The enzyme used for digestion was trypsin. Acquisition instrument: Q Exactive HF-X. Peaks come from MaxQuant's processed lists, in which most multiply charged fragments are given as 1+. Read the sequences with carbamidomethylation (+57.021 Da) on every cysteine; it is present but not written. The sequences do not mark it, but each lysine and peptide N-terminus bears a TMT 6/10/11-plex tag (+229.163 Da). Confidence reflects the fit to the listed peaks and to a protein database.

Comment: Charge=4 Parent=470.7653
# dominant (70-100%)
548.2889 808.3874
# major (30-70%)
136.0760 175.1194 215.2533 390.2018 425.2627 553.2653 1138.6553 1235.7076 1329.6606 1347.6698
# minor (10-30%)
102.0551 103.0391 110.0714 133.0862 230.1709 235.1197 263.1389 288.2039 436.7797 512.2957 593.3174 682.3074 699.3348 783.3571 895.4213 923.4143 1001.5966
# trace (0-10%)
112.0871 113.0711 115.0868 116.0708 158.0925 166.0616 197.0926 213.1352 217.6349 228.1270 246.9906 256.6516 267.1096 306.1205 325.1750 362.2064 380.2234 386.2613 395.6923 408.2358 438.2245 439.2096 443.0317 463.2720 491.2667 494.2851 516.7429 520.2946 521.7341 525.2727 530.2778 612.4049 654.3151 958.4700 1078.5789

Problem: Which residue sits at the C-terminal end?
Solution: Arginine, written R.

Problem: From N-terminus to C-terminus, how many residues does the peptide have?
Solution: 14 amino acid residues.

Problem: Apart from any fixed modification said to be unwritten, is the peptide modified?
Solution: No, none.

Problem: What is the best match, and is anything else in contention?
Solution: {"SSSGPPHETAAPKR": "99%"}

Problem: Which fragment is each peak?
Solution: 175.1194 is y1, 436.7797 is y6++, 1001.5966 is y7, 1138.6553 is y8, 380.2234 is y8+++, 1235.7076 is y9, 491.2667 is b3, 548.2889 is b4, 158.0925 is y1-NH3, 612.4049 is y3-NH3, 530.2778 is b4-H2O, 463.2720 is a3, 520.2946 is a4, 102.0551 is immonium E, 110.0714 is immonium H, 112.0871 is immonium R-NH3, 230.1709 is intact tag

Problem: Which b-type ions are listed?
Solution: b3 and b4.

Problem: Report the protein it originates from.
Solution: Nuclear receptor corepressor 2 (NCOR2, Q9Y618), residues 1296 to 1309.